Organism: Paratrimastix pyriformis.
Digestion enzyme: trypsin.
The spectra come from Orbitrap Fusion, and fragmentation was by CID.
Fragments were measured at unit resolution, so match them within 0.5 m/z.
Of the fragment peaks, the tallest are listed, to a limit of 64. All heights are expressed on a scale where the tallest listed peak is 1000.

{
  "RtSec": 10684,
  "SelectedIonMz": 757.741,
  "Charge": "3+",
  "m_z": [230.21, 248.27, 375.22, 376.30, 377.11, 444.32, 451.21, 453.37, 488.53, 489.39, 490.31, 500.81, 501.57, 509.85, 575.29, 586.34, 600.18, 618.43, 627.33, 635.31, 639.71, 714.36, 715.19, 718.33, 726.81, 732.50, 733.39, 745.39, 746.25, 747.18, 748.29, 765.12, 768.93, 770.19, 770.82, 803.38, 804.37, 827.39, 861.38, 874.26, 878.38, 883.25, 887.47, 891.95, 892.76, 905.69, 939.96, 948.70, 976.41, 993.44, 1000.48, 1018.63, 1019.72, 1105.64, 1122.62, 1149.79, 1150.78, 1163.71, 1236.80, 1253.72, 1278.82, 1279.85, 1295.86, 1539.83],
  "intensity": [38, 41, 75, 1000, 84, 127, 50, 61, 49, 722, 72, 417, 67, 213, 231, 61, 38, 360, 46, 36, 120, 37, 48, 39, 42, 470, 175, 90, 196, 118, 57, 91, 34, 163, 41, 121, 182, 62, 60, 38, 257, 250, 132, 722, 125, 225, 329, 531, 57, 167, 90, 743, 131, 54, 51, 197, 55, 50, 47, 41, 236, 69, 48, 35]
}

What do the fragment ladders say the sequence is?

The neutral mass calculated from the precursor m/z 757.741 and charge 3+ is 2270.201 Da.

y-ion series, C-terminus onward, starting at 19.018 (water plus a proton):
y1 376.30: +357.28 = K(+229.16)
y2 489.39: +113.09 = L/I
y3 618.43: +129.04 = E
y4 732.50: +114.07 = N
y5 803.38: +70.88 = A
y(n) 993.44: +190.06 = a stretch that the mass alone does not identify
y(n) 1122.62: +129.18 = E
y(n) 1253.72: +131.10 = M
Subtracting the last y ion from MH+: 1017.49 = a stretch that the mass alone does not identify

We read the b series from the N-terminus, starting from a proton (1.007):
b(n) 586.34: +585.33 = a stretch that the mass alone does not identify
b(n) 804.37: +218.03 = maybe A + F, or A + M(+15.99), or M + S; order not shown
b(n) 905.69: +101.32 = T
b(n) 1018.63: +112.94 = L/I
b(n) 1149.79: +131.16 = M
b(n) 1278.82: +129.03 = E
b(n) 1539.83: +261.01 = maybe C(+57.02) + T, or F + N, or M(+15.99) + N; order not shown

So far the sequence reads {585.33}{218.03}TLME{190.06}ANELK[+229.1629], with masses in place of the unread parts. L stands for leucine or isoleucine, which have the same mass.

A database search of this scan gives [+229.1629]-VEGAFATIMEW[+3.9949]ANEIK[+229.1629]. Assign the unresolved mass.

The gap of 585.33 is [+229.1629]-VEGA, calculated 585.333.
The gap of 218.03 is FA, calculated 218.106.
The gap of 190.06 is W[+3.9949], calculated 190.074.
The peptide's calculated mass is 2270.202 Da.

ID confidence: 90%
Annotated peaks: 376.30 is y1, 377.11 is y1 isotope, 489.39 is y2, 490.31 is y2 isotope, 500.81 is b8-H2O 2+, 509.85 is b8 2+, 575.29 is b9 2+, 586.34 is b4, 618.43 is y3, 627.33 is y8 2+, 639.71 is b10 2+, 732.50 is y4, 770.19 is y11 2+, 803.38 is y5, 804.37 is b6, 827.39 is b13 2+, 883.25 is b14-H2O 2+, 887.47 is b7-H2O, 891.95 is b14 2+, 905.69 is b7, 939.96 is b15-H2O 2+, 948.70 is b15 2+, 993.44 is y6, 1018.63 is b8, 1019.72 is b8 isotope, 1105.64 is y7-NH3, 1122.62 is y7, 1149.79 is b9, 1150.78 is b9 isotope, 1253.72 is y8, 1278.82 is b10, 1279.85 is b10 isotope, 1539.83 is b12